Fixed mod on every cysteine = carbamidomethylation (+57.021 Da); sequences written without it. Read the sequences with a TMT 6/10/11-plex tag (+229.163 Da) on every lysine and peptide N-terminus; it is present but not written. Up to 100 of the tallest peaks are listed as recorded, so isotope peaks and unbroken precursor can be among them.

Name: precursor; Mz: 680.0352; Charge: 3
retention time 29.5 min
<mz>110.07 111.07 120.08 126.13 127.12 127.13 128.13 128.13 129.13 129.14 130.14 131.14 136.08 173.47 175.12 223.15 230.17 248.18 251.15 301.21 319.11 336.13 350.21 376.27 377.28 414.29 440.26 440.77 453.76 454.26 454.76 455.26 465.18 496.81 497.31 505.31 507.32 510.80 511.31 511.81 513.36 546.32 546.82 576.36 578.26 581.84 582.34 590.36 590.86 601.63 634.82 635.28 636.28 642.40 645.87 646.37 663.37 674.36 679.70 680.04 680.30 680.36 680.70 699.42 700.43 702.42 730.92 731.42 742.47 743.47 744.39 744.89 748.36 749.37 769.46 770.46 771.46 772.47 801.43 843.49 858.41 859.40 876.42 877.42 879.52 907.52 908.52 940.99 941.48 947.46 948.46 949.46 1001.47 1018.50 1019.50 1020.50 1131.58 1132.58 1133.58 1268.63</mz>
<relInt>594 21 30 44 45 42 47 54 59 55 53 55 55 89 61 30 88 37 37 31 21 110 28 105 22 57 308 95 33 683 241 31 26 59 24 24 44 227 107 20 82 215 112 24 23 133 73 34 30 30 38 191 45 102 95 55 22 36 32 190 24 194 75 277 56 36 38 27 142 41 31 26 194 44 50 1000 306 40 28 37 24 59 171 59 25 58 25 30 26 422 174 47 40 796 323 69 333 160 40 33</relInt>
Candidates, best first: no confident match

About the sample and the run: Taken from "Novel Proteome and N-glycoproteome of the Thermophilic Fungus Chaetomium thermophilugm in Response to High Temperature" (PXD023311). The material is from Thermochaetoides thermophila. Conditions of this sample: strain: CGMCC 3.17990; material: mycelium; medium: CCM medium; time: 3 days growth; temperature: 30, 50 and 55 °C mixed in one TMT set; fraction: 3. For digestion, trypsin was used. Fragmentation: HCD; instrument: Q Exactive Plus.